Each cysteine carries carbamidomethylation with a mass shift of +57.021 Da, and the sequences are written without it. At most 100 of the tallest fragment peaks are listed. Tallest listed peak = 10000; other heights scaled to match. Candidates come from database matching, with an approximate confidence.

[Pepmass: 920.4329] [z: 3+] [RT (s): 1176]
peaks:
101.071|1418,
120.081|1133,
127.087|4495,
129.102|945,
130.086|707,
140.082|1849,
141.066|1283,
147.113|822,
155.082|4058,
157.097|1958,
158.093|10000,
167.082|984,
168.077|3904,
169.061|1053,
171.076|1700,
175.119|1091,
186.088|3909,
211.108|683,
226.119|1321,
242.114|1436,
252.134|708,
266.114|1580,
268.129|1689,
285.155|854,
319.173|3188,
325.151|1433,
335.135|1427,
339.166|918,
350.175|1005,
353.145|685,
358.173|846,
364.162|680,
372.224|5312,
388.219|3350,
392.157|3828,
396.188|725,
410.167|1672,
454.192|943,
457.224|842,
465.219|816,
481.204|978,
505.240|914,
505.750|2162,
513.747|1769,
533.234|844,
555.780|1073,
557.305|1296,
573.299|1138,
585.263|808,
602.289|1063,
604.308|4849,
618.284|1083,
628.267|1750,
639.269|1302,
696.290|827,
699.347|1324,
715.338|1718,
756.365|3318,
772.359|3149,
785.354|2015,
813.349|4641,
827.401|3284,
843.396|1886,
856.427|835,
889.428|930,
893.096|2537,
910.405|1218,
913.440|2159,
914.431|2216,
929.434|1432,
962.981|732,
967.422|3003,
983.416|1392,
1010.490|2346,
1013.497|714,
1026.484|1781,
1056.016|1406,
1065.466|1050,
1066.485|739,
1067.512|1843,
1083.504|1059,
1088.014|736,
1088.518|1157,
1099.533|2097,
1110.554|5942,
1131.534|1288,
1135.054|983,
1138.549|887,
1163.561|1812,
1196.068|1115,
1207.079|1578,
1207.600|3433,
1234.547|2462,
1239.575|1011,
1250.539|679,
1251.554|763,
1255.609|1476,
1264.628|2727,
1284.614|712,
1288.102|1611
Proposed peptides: {"QGPSGASGERGPP(+15.99)GPM(+15.99)GPPGLAGPP(+15.99)GESGR": "long shot", "QGPSGASGERGPP(+15.99)GP(+15.99)MGPPGLAGPP(+15.99)GESGR": "long shot", "QGPSGASGERGP(+15.99)P(+15.99)GPMGPPGLAGPP(+15.99)GESGR": "long shot"}
These differ only in where the modification sits.
Assignments, taking the likeliest candidate: 101.07 a1, 158.09 a2, 168.08 b2-H2O, 169.06 b2-NH3, 175.12 y1, 186.09 b2, 226.12 int AGP, 242.11 int GPS, 252.13 int GPP, 266.11 b3-NH3, 268.13 int GPP(+15.99), 319.17 y3, 325.15 int GPP(+15.99)G, 339.17 int AGPP(+15.99), 353.15 b4-NH3, 358.17 y7++, 410.17 b5-NH3, 481.20 b6-NH3, 505.24 y5, 555.78 y12++, 585.26 b7, 604.31 y13++, 618.28 y6, 715.34 y7, 772.36 y8, 843.40 y9, 910.41 b10-NH3, 914.43 p-H2O+++, 967.42 b11-NH3, 1013.50 y11, 1056.02 y23-CH4SO++, 1088.01 y23++, 1088.52 y23++ M+1, 1099.53 y24-CH4SO++, 1110.55 y12, 1131.53 y24++, 1207.60 y13, 1234.55 b14-NH3, 1264.63 y14

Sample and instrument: The sample material stems from Homo sapiens. Conditions of this sample: material: anterior tibialis tendon; extract: fascicle (laser capture). Proteins were cut into peptides with trypsin. Mass spectrometer used: Q Exactive.